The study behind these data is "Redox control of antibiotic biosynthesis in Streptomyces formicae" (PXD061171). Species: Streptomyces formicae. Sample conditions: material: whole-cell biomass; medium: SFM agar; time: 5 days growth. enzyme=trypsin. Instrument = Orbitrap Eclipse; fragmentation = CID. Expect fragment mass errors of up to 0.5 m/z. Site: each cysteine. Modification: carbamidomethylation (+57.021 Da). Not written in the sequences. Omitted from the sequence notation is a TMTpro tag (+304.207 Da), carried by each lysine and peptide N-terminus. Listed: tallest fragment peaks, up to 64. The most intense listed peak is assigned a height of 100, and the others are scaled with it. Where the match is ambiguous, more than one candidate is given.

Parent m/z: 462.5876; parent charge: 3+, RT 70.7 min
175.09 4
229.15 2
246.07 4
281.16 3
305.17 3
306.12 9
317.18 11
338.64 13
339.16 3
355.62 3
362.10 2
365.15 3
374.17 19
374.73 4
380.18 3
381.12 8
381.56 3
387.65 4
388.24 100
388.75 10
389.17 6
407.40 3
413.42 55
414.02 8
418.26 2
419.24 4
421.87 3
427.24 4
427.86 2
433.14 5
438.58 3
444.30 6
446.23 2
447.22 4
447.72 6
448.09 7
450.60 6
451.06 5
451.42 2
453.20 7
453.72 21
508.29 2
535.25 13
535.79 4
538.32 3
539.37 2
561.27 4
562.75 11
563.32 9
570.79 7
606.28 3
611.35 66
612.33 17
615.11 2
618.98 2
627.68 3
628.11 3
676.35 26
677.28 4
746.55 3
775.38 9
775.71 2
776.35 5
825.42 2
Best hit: GAQDVFFAAR
Confidence: 99%
Molecular formula: C57[13C]7H97N15[15N]2O17
Share of listed intensity explained: 60%
Bonds covered: 8 of 9
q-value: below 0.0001
Neutral mass: 1384.741 Da
Residues the ladder does not order: none
What each peak is:
175.09 4 y1
229.15 2 ?
246.07 4 y2
281.16 3 ?
305.17 3 ?
306.12 9 y5++
317.18 11 y3
338.64 13 b4++
339.16 3 ?
355.62 3 ?
362.10 2 b1
365.15 3 ?
374.17 19 ?
374.73 4 ?
380.18 3 ?
381.12 8 ?
381.56 3 ?
387.65 4 ?
388.24 100 b5++
388.75 10 ?
389.17 6 ?
407.40 3 ?
413.42 55 y7++
414.02 8 ?
418.26 2 ?
419.24 4 ?
421.87 3 ?
427.24 4 ?
427.86 2 ?
433.14 5 b2
438.58 3 ?
444.30 6 ?
446.23 2 ?
447.22 4 ?
447.72 6 ?
448.09 7 ?
450.60 6 ?
451.06 5 ?
451.42 2 ?
453.20 7 ?
453.72 21 ?
508.29 2 ?
535.25 13 b7++
535.79 4 ?
538.32 3 ?
539.37 2 ?
561.27 4 b3
562.75 11 ?
563.32 9 ?
570.79 7 ?
606.28 3 ?
611.35 66 y5
612.33 17 y5 isotope
615.11 2 ?
618.98 2 ?
627.68 3 ?
628.11 3 ?
676.35 26 b4
677.28 4 b4 isotope
746.55 3 ?
775.38 9 b5
775.71 2 ?
776.35 5 ?
825.42 2 y7